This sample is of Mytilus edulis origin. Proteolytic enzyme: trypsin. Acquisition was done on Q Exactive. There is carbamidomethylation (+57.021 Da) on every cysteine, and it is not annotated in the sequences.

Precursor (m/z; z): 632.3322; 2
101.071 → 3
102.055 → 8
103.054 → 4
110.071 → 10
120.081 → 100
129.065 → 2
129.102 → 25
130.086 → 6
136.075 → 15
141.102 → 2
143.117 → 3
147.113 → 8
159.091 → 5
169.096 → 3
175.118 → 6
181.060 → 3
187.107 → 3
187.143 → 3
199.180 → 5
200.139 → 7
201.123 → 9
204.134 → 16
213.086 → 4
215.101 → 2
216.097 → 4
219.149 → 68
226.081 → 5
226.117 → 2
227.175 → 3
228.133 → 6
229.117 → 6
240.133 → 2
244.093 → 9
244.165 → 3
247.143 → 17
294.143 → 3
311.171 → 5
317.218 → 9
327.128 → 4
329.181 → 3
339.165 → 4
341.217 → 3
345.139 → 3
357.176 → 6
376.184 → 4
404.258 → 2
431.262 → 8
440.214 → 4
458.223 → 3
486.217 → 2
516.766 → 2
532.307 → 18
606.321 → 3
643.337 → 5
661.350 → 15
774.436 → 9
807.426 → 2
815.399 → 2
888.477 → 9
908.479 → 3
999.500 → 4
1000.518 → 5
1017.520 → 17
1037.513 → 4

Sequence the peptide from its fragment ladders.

The precursor's neutral mass is 1262.650 Da, given m/z 632.3322 and charge 2+.

We read the y series from the C-terminus, starting from water plus a proton (19.018):
y1 147.113: +128.095 = K
y2 204.134: +57.021 = G
y3 317.218: +113.084 = L/I
y4 431.262: +114.044 = N
y5 532.307: +101.045 = T
y6 661.350: +129.043 = E
y7 774.436: +113.086 = L/I
y8 888.477: +114.041 = N
y9 1017.520: +129.043 = E
Delta (MH+ - last y): 246.14 = a gap that fits F + V (order open)

Reading the b ions from the N-terminus, with a proton (1.007) as the start:
b2 247.143: +246.136 = a gap that fits F + V (order open)
b3 376.184: +129.041 = E

Reading, N- to C-terminus: [gap 246.136]ENLETNLGK (unresolved stretches are given as masses). I and L are not distinguished.

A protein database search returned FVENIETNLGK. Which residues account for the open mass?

246.136 Da is FV, whose residues add up to 246.137.
Peptide mass: 1262.651 Da (calculated).

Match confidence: 0.99
Peak labels: {"imm E": 102.055, "imm F": 120.081, "y1-H2O": 129.102, "y1-NH3": 130.086, "y1": 147.113, "y2-NH3": 187.107, "internal NI-CO": 200.139, "internal VE-CO": 201.123, "y2": 204.134, "internal TN": 216.097, "a2": 219.149, "internal EN-H2O": 226.081, "internal NI": 228.133, "internal VE": 229.117, "internal EN": 244.093, "b2": 247.143, "internal TNL-H2O": 311.171, "y3": 317.218, "internal ETN-H2O": 327.128, "internal TNL": 329.181, "internal ENI-H2O": 339.165, "internal ETN": 345.139, "internal ENI": 357.176, "b3": 376.184, "y4": 431.262, "internal NIET": 458.223, "internal ENIE": 486.217, "y5": 532.307, "y6-H2O": 643.337, "y6": 661.350, "y7": 774.436, "b7-H2O": 815.399, "y8": 888.477, "y9-H2O": 999.500, "y9": 1017.520}